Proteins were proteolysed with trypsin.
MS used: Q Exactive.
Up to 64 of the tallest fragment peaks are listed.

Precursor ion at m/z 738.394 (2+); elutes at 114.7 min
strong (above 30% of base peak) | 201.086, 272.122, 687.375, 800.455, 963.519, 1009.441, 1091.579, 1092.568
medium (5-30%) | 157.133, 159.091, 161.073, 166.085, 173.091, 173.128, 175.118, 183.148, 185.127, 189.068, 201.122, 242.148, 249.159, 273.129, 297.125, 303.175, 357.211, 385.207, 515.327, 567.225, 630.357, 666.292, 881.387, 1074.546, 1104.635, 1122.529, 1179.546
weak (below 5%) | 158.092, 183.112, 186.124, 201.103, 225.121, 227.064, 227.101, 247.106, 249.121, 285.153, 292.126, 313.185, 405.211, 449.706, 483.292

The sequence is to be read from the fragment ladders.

The neutral mass is 1474.773 Da for the 2+ precursor at m/z 738.394.

y series, read from the C-terminus, beginning at water plus a proton (19.018):
y1 175.118: +156.100 = R
y2 303.175: +128.057 = Q
y4 515.327: +212.152 = a gap that fits L/I + V (order open)
y5 630.357: +115.030 = D
y6 687.375: +57.018 = G
y7 800.455: +113.080 = L/I
y8 963.519: +163.064 = Y
y9 1091.579: +128.060 = Q
Intact peptide (MH+) less the final y ion: 384.20 = a gap, left open

Start at 1.007 (a proton) and follow the b series from the N-terminus:
b2 201.086: +200.079 = a gap that fits A + E (order open)
b3 272.122: +71.036 = A
b4 385.207: +113.085 = L/I
b? 1074.546: +689.339 = a gap, left open
Beyond the last b ion, up to the whole peptide (MH+, less water): 383.22 = a gap, left open

From b 1074.546, y 515.327 and the neutral mass: 113.09 = L/I
From b 1074.546, y 303.175 and the neutral mass: 99.07 = V

What the steps support is <gap 200.079>ALQYLGDLVQR; they leave the rest open. Each L may be isoleucine.

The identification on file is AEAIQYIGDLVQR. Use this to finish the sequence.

- AE: calculated 200.080, observed 200.079
Peptide mass: 1474.778 Da (calculated).

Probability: 99%
Fragment annotation: y1 = 175.118, y2 = 303.175, y4 = 515.327, y5 = 630.357, y6 = 687.375, y7 = 800.455, y8 = 963.519, y9 = 1091.579, b2 = 201.086, b3 = 272.122, b4 = 385.207, b10 = 1074.546, y1-NH3 = 158.092, a2 = 173.091, a4 = 357.211, internal AI-CO = 157.133, internal AI = 185.127, internal IQ = 242.148, internal QY = 292.126, internal AIQ = 313.185, internal IQY = 405.211